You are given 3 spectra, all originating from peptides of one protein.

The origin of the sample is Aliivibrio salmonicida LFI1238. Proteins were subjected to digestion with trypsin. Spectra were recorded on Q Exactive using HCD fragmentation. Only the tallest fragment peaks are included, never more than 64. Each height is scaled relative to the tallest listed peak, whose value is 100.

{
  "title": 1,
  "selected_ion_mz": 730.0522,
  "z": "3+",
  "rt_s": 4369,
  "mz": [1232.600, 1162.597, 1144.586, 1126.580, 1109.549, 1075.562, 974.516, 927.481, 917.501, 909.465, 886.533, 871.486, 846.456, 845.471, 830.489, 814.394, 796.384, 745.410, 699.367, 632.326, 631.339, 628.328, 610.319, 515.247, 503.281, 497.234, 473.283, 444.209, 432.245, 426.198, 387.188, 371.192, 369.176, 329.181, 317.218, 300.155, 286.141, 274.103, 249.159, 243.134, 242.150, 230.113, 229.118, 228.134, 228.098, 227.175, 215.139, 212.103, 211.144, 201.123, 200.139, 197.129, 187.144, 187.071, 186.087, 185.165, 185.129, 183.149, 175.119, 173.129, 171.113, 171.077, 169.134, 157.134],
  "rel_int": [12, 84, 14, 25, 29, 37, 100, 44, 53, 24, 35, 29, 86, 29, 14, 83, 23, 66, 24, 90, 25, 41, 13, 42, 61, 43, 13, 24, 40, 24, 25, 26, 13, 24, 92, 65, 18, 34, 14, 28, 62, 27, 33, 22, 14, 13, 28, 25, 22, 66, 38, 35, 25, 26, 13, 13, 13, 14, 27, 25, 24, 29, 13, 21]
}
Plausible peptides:
1. AGLSDAIADLVSTGATLEAN[Deamidated]GLK 0.99
Fragment assignments: 974.516 [y10] | 317.218 [y3] | 632.326 [y6] | 846.456 [y8] | 1162.597 [y12] | 814.394 [b9] | 201.123 [internal-LS] | 745.410 [y7] | 300.155 [internal-DAI] | 242.150 [b3] | 503.281 [y5] | 917.501 [y9] | 927.481 [b10] | 497.234 [b6-H2O] | 515.247 [b6] | 628.328 [b7] | 432.245 [y4] | 1075.562 [y11] | 197.129 [internal-TL-H2O] | 274.103 [internal-SDA] | 229.118 [internal-DL] | 243.134 [internal-LE] | 215.139 [internal-TL] | 230.113 [internal-TGA] | 371.192 [internal-DAIA] | 187.071 [internal-DA] | 631.339 [y13++] | 387.188 [internal-LSDA] | 212.103 [internal-TGA-H2O] | 187.144 [internal-TL-CO] | 173.129 [internal-LS-CO] | 426.198 [b5-H2O] | 909.465 [b10-H2O] | 699.367 [b8] | 171.113 [internal-GL] | 444.209 [b5] | 329.181 [b4] | 796.384 [b9-H2O] | 157.134 [internal-AI-CO] | 286.141 [internal-N[Deamidated]GL] | 1144.586 [y12-H2O] | 610.319 [b7-H2O] | 185.129 [internal-AI]

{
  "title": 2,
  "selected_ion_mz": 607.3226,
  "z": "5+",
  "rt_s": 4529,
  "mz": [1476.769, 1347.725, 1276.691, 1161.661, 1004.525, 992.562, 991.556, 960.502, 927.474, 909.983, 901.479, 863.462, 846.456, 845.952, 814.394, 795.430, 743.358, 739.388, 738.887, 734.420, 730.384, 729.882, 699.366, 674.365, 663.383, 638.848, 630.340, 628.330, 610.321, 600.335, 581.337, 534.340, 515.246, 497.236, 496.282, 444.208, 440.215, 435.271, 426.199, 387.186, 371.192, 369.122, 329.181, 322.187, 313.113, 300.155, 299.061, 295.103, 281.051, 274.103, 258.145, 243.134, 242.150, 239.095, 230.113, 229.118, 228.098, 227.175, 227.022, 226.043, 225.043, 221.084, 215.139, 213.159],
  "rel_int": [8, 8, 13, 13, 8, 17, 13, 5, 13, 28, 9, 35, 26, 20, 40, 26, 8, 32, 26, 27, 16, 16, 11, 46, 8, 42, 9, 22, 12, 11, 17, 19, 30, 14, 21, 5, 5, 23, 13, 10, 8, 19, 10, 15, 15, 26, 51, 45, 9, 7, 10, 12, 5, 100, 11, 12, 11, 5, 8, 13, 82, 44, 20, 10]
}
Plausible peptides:
1. AGLSDAIADLVSTGATLEAN[Deamidated]GLKEAEVIFR 0.99
Fragment assignments: 674.365 [y12++] | 638.848 [y11++] | 814.394 [b9] | 863.462 [y7] | 739.388 [y13++ isotope] | 515.246 [b6] | 909.983 [y17++] | 734.420 [y6] | 795.430 [y14++] | 846.456 [y15++ isotope] | 738.887 [y13++] | 300.155 [internal-DAI] | 435.271 [y3] | 628.330 [b7] | 496.282 [y8++] | 215.139 [internal-TL] | 845.952 [y15++] | 534.340 [y4] | 581.337 [y10++] | 730.384 [y13-H2O++ isotope] | 729.882 [y13-H2O++] | 322.187 [y2] | 497.236 [b6-H2O] | 426.199 [b5-H2O] | 1161.661 [y10] | 927.474 [b10] | 1276.691 [y11] | 991.556 [y8] | 229.118 [internal-DL] | 243.134 [internal-LE] | 610.321 [b7-H2O] | 600.335 [a7] | 230.113 [internal-TGA] | 699.366 [b8] | 329.181 [b4] | 213.159 [internal-LV] | 258.145 [internal-KE] | 387.186 [internal-LSDA] | 630.340 [y11-NH3++] | 1476.769 [y13] | 663.383 [y5] | 371.192 [internal-DAIA] | 1347.725 [y12] | 274.103 [internal-SDA] | 444.208 [b5] | 242.150 [b3] | 960.502 [y18++]

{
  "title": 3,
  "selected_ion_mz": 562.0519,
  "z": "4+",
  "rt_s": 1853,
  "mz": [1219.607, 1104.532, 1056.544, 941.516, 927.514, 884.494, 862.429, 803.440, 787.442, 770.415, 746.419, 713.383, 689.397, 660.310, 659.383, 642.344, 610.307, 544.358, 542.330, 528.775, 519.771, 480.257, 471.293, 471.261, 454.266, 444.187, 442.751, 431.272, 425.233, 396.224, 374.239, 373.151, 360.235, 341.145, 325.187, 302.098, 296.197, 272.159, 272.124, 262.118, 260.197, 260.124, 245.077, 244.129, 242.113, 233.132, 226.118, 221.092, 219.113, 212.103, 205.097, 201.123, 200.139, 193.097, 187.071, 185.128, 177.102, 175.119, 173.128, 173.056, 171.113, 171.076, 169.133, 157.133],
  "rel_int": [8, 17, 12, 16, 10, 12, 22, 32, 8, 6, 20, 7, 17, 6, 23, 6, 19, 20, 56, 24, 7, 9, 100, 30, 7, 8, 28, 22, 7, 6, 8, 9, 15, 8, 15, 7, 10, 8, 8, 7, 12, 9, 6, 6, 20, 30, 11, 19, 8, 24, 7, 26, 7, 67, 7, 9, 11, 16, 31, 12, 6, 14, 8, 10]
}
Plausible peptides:
1. LSIAIDKDAVYN[Deamidated]GPQDLAGKR 0.99
Fragment assignments: 173.128 [a2] | 471.261 [y9++] | 442.751 [y8++] | 201.123 [b2] | 528.775 [y10++] | 659.383 [y6] | 431.272 [y4] | 544.358 [y5] | 610.307 [y11++] | 941.516 [y9] | 175.119 [y1] | 360.235 [y3] | 1056.544 [y10] | 884.494 [y8] | 296.197 [b3-H2O] | 927.514 [b9] | 272.159 [internal-SIA] | 341.145 [internal-PQD] | 1219.607 [y11] | 787.442 [y7] | 519.771 [y10-H2O++] | 770.415 [y7-NH3]

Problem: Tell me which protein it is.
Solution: ATP phosphoribosyltransferase (hisG, B6EJ87).

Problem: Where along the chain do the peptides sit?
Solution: LSIAIDKDAVYNGPQDLAGKR (105-125), AGLSDAIADLVSTGATLEANGLK (160-182), AGLSDAIADLVSTGATLEANGLKEAEVIFR (160-189).

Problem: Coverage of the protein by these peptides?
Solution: Together they cover 51 out of 298 residues (17%).